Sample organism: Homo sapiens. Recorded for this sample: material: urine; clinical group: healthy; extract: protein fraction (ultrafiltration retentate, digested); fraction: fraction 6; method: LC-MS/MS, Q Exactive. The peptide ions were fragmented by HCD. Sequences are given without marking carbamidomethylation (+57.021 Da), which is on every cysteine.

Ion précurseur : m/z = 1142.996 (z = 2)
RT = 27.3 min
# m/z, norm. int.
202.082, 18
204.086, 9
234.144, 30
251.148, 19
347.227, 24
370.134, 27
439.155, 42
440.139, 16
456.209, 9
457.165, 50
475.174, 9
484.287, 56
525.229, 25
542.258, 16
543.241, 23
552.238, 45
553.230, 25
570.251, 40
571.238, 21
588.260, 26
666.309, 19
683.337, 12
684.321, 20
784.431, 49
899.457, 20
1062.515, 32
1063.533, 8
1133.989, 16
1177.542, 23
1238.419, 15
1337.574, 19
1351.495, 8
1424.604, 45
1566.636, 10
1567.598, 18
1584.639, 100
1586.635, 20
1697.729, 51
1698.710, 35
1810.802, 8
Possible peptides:
1. EGSNSLICSCDYDGGSVHISK, probability 0.99
Explained intensity: 70%
Backbone bonds with an ion: 12 of 20
From protein: Pro-epidermal growth factor (EGF, P01133)
Precursor neutral mass: 2283.977 Da
Fragment ions:
202.082  int. SN
234.144  y2
251.148  int. HI
347.227  y3
370.134  b4-H2O
457.165  b5-H2O
475.174  b5
484.287  y4
570.251  b6-H2O
571.238  b6-NH3
588.260  b6
683.337  b7-H2O
684.321  b7-NH3
784.431  y8
899.457  y9
1062.515  y10
1133.989  p-H2O²⁺
1177.542  y11
1337.574  y12
1424.604  y13
1566.636  y14-H2O
1567.598  y14-NH3
1584.639  y14
1697.729  y15
1810.802  y16